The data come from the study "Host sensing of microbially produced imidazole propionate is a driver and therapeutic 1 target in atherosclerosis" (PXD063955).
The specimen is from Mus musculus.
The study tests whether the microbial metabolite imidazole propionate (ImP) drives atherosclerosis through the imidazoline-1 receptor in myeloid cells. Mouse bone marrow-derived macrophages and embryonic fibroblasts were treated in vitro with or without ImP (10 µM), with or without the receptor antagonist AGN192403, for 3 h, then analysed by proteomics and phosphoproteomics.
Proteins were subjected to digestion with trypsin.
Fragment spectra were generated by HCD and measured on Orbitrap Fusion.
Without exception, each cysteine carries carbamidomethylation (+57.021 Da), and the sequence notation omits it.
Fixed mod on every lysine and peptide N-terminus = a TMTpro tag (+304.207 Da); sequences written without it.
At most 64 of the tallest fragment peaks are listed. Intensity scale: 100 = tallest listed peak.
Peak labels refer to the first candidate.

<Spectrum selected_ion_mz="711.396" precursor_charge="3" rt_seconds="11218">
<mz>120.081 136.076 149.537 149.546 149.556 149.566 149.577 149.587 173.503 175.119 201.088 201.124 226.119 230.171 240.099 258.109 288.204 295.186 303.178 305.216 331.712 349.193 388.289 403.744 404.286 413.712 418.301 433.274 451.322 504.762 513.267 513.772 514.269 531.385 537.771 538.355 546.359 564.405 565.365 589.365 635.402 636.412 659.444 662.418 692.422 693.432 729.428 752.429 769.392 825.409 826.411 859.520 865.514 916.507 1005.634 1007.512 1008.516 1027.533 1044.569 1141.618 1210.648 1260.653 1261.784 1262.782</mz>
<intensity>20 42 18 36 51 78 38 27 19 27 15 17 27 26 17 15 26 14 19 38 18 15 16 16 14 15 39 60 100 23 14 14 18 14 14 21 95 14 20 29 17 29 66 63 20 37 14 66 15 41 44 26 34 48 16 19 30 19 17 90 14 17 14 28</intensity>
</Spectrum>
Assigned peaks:
175.119: y1
303.178: y2
305.216: intact tag
433.274: b1
514.269: y8-NH3 2+
546.359: b2
659.444: b3
916.507: y7
1027.533: y8-NH3
1044.569: y8
1141.618: y9
Candidate sequences:
* QLIM[+15.9949]ANPQMQQLIQR (prob. 99%)
Mods: oxidation on M4
Monoisotopic mass: 2131.1567 Da
Intensity explained: 26%
Backbone bonds with an ion: 8 of 14
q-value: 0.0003